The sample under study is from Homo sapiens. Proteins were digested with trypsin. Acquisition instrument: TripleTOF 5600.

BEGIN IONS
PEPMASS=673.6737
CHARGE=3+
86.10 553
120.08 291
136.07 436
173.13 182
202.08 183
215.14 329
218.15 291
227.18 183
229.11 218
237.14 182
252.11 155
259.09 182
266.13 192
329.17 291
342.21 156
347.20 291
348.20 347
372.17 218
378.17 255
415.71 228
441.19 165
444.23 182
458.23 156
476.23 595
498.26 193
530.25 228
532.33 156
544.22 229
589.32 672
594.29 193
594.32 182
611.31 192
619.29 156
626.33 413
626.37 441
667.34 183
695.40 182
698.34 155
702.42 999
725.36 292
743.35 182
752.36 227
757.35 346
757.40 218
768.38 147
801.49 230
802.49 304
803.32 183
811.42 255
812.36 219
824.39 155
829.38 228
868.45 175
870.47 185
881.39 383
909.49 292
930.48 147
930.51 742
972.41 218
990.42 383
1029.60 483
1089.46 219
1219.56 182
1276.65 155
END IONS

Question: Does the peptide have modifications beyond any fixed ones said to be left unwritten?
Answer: Yes. To report: carbamidomethylation on C9.

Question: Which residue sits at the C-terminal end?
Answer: It is lysine (K).

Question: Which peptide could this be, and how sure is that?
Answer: LTGEEVNSC[Carbamidomethyl]VEVLLEEAK - 0.99

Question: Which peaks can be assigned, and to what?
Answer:
- y2, 218.15
- y3, 347.20
- y4, 476.23
- y5, 589.32
- y6, 702.42
- y8, 930.51
- y9, 1029.60
- y11, 1276.65
- b2, 215.14
- b5, 530.25
- b7, 743.35
- b9, 990.42
- y4-H2O, 458.23
- b6-H2O, 611.31
- b7-H2O, 725.36
- b9-H2O, 972.41
- immonium L/I, 86.10

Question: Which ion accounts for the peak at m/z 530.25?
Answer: The identity of the m/z 530.25 peak is b5: the first 5 residues (LTGEE), charge 1+.

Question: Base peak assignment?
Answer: Assignment for m/z 702.42: y6, i.e. the last 6 residues (LLEEAK), charge 1+.

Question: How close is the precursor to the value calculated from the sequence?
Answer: The deviation from the calculated m/z of 673.6699 is +5.7 ppm.

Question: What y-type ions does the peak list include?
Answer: y2, y3, y4, y5, y6, y8, y9 and y11.